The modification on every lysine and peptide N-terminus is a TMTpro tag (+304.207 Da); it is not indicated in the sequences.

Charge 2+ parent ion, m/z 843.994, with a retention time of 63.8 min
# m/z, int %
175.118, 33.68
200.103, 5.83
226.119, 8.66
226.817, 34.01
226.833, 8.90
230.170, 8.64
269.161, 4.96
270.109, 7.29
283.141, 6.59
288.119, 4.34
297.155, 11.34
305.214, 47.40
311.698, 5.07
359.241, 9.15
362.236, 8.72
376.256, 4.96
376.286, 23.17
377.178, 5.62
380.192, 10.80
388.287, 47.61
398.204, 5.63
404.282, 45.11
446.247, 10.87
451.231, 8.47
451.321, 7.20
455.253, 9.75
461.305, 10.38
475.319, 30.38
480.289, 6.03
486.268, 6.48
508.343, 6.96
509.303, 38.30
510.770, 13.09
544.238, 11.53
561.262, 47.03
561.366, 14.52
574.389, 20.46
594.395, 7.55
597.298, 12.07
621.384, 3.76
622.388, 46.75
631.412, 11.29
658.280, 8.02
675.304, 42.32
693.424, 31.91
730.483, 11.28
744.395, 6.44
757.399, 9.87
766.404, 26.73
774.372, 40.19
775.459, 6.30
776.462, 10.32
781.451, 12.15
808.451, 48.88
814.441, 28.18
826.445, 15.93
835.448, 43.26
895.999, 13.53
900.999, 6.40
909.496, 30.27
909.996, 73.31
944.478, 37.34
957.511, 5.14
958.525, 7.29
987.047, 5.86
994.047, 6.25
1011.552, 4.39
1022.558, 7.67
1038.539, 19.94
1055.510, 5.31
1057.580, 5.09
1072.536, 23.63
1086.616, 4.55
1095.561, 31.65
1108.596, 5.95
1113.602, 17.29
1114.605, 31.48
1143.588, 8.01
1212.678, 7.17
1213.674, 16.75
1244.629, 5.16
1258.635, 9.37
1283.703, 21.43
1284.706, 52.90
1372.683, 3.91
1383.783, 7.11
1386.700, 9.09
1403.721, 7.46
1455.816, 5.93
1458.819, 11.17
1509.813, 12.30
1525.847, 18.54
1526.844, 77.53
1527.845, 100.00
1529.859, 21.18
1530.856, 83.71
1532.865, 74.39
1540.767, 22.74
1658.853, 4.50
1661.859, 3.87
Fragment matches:
305.214 intact tag
404.282 b(1)
175.118 y(1)
475.319 b(2)
376.286 a(1)
1283.703 y(12)
574.389 b(3)
1113.602 y(10)
826.445 y(7)-NH3
631.412 b(4)
730.483 b(5)
359.241 y(3)
1212.678 y(11)
957.511 y(8)
1086.616 b(8)
Best candidate: VAVGVNNQLELAR
Confidence in the match: 0.90
Other candidates: -
Modifications: only the fixed ones
Calculated monoisotopic mass: 1685.9749 Da
Explained intensity: 16%
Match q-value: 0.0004
From protein: Bifunctional protein GlmU (glmU, Q6MHV9)
Position in protein: 217-229
Protein's organism: Bdellovibrio bacteriovorus

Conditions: The analysed material came from Bdellovibrio bacteriovorus HD100. Protein digestion was performed with trypsin. Spectrometer: Orbitrap Fusion Lumos.